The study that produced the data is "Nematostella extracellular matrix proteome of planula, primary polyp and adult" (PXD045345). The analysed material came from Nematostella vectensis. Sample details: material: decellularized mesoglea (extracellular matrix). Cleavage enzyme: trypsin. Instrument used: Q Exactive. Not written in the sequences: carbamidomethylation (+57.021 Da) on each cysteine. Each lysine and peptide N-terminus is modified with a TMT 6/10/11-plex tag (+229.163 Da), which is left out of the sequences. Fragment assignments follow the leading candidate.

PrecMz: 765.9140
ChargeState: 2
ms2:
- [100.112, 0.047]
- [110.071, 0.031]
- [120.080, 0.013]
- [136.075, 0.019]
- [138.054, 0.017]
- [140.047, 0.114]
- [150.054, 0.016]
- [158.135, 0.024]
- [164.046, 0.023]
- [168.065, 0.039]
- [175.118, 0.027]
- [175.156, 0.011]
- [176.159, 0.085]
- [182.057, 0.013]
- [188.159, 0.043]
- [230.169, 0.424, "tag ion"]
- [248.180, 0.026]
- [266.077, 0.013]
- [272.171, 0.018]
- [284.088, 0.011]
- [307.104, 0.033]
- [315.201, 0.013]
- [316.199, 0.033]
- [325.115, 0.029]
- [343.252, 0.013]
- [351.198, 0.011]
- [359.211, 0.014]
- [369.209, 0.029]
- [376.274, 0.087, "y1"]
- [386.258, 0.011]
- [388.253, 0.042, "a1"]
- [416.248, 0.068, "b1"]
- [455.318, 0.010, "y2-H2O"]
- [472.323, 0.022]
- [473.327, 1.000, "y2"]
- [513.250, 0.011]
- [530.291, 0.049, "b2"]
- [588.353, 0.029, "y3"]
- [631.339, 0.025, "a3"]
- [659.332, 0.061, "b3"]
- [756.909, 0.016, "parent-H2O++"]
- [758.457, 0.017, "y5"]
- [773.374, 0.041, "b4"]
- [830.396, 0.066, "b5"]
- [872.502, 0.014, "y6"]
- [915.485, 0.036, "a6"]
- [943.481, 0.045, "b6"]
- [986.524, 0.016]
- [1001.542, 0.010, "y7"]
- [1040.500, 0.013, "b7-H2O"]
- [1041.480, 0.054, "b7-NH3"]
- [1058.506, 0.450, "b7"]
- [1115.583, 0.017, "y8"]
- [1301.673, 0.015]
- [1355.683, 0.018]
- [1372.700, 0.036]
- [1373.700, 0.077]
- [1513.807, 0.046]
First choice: WNENGIDPK
P(correct): 90%
Molecular formula: C63[13C]8H109N15[15N]2O20; Mass error: -7.1 ppm; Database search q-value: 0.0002; Taxon: Nematostella vectensis